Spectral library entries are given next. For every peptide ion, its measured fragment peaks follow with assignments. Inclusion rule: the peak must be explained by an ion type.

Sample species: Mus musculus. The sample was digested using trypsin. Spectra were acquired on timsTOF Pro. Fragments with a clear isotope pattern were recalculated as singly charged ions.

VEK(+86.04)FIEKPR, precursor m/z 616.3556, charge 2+
<peaks>
1231.708	1.000 prec
1132.640	0.061 y8
1003.596	0.078 y7
832.444	0.020 b6
789.466	0.091 y6
703.403	0.011 b5
642.393	0.034 y5
590.321	0.014 b4
529.311	0.011 y4
443.248	0.021 b3
400.269	0.020 y3
</peaks>
Est. probability: 90%